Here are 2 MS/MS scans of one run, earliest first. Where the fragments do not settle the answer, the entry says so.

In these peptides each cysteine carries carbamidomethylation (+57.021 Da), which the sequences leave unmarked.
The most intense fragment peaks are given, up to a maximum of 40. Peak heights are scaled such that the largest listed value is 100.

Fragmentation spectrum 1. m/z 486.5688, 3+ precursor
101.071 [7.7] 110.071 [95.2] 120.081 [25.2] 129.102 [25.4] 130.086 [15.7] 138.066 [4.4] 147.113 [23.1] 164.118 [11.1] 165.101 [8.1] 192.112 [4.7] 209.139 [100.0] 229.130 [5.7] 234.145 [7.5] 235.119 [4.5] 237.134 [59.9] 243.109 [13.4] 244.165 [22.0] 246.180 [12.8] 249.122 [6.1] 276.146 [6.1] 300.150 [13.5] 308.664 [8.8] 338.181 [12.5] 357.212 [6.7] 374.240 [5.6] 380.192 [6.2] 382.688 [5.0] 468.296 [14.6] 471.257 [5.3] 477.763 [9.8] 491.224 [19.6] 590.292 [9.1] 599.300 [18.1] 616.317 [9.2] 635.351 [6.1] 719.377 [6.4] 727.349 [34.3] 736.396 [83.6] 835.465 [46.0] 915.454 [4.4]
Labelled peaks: none
Match: not identified

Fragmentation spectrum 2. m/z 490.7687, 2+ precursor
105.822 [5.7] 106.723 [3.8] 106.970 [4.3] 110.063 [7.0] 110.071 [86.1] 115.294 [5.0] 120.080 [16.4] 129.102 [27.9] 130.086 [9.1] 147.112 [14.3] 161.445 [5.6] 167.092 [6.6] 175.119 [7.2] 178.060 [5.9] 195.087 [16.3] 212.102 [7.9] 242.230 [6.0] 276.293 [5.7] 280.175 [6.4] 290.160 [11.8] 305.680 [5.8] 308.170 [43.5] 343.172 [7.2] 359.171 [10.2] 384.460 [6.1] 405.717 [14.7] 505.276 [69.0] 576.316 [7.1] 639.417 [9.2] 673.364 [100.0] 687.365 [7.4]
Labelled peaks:
- y1 +K, 147.112
- y4 +PNF, 505.276
- y5 +A, 576.316
- y6 +P, 673.364
- y7++ +H, 405.717
- b3 +IGH, 308.170
- b7, 687.365
- y1-H2O, 129.102
- y1-NH3, 130.086
- b3-H2O, 290.160
- a3, 280.175
- int(GH-CO), 167.092
- int(GH), 195.087
- int(PN), 212.102
- int(PNF), 359.171
- immonium H, 110.071
- immonium F, 120.080
Match: IGHPAPNFK [highly likely, 95%]
Monoisotopic mass: 979.5240 Da
Precursor mass error: -1.1 ppm
Share of listed intensity explained: 84%
Cleavages seen: 6 of 8
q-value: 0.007
Order not fixed by the main ion series: I1-G2, P6-N7

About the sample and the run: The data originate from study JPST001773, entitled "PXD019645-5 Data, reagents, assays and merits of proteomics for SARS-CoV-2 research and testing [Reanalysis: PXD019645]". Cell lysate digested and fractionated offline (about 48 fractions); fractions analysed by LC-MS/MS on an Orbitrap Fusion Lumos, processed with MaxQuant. Digest: trypsin. Measured on Orbitrap Fusion Lumos.